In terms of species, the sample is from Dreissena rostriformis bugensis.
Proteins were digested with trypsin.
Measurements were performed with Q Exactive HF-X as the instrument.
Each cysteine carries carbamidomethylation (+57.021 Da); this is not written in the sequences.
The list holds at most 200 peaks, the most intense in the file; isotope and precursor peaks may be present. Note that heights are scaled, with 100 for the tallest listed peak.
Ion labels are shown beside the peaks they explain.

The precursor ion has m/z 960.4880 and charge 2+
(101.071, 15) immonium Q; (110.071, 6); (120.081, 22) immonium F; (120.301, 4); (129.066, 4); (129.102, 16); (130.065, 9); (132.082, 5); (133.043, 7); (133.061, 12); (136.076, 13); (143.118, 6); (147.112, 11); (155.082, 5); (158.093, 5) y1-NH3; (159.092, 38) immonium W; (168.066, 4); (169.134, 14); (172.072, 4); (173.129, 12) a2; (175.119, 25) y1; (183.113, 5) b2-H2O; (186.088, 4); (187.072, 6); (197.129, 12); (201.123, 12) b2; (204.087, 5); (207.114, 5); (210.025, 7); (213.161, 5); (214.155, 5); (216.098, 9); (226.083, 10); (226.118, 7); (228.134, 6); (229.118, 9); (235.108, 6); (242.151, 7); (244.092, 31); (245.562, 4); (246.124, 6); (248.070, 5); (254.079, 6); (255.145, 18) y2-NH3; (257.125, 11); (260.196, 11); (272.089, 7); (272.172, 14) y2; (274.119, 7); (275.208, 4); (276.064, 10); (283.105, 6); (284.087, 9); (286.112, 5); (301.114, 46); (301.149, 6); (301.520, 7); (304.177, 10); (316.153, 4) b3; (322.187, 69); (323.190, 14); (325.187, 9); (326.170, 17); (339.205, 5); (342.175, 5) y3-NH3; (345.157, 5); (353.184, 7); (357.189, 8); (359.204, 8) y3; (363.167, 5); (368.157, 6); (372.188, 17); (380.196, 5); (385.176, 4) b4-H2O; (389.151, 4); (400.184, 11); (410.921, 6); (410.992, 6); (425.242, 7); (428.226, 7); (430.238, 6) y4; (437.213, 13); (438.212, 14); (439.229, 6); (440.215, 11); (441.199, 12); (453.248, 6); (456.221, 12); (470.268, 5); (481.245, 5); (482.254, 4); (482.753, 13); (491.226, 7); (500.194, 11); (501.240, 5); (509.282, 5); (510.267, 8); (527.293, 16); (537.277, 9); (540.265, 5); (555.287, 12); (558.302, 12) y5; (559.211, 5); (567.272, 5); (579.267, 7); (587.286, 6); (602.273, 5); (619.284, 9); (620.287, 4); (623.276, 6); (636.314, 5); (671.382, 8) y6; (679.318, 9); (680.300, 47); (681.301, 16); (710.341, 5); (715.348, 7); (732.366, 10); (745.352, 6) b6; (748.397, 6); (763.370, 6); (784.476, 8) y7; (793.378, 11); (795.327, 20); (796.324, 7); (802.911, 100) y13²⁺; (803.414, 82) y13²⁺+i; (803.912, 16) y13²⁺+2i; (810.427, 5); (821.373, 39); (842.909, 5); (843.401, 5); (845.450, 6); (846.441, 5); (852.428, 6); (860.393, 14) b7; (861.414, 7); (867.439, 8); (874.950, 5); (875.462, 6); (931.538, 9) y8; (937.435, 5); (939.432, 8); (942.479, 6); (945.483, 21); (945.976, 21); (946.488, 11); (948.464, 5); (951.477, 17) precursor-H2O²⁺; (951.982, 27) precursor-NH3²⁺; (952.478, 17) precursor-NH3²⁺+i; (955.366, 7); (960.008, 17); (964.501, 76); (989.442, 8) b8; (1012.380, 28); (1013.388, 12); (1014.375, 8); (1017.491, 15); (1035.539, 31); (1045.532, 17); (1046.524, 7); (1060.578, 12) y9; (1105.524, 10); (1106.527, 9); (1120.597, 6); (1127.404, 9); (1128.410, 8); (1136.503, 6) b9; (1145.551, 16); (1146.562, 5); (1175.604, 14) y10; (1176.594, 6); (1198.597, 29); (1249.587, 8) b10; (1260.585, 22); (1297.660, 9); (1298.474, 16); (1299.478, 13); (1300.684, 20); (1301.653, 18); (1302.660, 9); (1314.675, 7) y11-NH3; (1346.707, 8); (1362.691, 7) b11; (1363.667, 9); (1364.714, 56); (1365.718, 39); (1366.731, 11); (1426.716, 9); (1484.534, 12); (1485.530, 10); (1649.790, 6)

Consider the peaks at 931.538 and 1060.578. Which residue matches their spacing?
They sit 129.040 apart, and that matches glutamate (E) (residue mass 129.043).

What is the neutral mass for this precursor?
It is 1918.961 Da, since (m/z − 1.00728) × 2 gives that value.

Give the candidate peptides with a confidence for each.
- SLDSWRDEFLIQASPR (prob. 99%)

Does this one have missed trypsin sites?
Missed cleavages: 1; C-terminal to R6.

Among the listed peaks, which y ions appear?
y1, y2, y3, y4, y5, y6, y7, y8, y9, y10 and y13.

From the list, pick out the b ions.
b2, b3, b6, b7, b8, b9, b10 and b11.